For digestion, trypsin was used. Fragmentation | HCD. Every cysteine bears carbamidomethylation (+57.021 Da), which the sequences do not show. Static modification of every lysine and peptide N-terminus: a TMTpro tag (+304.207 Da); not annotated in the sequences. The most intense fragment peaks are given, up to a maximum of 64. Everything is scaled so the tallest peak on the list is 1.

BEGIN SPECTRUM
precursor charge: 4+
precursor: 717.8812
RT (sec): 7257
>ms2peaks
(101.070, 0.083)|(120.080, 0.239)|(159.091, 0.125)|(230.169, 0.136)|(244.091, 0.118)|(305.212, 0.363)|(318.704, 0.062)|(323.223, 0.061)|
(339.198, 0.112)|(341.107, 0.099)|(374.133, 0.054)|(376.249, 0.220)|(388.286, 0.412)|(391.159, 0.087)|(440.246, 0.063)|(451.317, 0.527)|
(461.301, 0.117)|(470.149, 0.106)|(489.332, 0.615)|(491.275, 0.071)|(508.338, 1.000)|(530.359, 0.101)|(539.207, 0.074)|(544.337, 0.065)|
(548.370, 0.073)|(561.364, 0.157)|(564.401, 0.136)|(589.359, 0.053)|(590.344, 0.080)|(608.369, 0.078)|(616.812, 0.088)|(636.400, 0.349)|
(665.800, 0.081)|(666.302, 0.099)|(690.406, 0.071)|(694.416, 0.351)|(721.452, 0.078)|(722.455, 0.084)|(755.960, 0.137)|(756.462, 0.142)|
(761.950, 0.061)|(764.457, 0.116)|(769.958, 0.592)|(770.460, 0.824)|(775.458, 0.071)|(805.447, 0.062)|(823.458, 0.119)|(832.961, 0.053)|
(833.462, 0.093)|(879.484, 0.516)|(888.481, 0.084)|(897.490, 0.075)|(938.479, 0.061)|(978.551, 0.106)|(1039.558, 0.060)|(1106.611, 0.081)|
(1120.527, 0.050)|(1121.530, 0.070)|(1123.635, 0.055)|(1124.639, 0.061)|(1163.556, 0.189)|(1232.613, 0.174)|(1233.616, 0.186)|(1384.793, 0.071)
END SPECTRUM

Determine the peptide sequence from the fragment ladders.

The precursor at m/z 717.8812 with charge 4+ has a neutral mass of 2867.496 Da.

y series from the C-terminal end, starting value H2O + H+ (19.018):
y1 451.317: +432.299 = K(+304.21)
y2 508.338: +57.021 = G
y3 694.416: +186.078 = W
y4 823.458: +129.042 = E
y5 938.479: +115.021 = D
From the last y ion up to MH+: 1930.02 = a stretch that the mass alone does not identify

b series (read from the N-terminus; start 1.007, a proton):
b1 376.249: +375.242 = A with the terminal +304.21
b2 489.332: +113.083 = L/I
b3 636.400: +147.068 = F
b4 764.457: +128.057 = Q
b5 879.484: +115.027 = D
b6 978.551: +99.067 = V
b7 1106.611: +128.060 = Q

Given the precursor mass, the b ion at 1106.611 and the y ion at 938.479 break bonds that are 824.42 apart: a stretch that the mass alone does not identify

From these steps alone: ALFQDVQ[gap 824.42]DEWGK. Mass does not tell L from I, so L stands for either.

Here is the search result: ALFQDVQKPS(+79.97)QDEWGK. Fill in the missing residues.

Gap 824.42 -> K(+304.21)PS(+79.97)Q (824.412)
Total: 2867.504 Da calculated, 2867.496 Da from the precursor.

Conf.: almost certain
Labelled peaks: 508.338 = y2; 770.460 = b8 2+ M+1; 489.332 = b2; 769.958 = b8 2+; 451.317 = y1; 879.484 = b5; 305.212 = cleaved tag; 694.416 = y3; 636.400 = b3; 120.080 = Imm-F; 376.249 = b1; 1233.616 = y8-H3PO4 M+1; 1232.613 = y8-H3PO4; 561.364 = QK internal; 159.091 = Imm-W; 823.458 = y4; 244.091 = QD internal; 764.457 = b4; 339.198 = y3-NH3 2+; 978.551 = b6; 530.359 = KP internal; 666.302 = y8 2+ M+1; 833.462 = y9-H3PO4 2+ M+1; 616.812 = y8-H3PO4 2+; 391.159 = FQD internal; 101.070 = Imm-Q; 665.800 = y8 2+; 1106.611 = b7; 775.458 = DVQK internal; 805.447 = y4-H2O; 938.479 = y5; 832.961 = y9-H3PO4 2+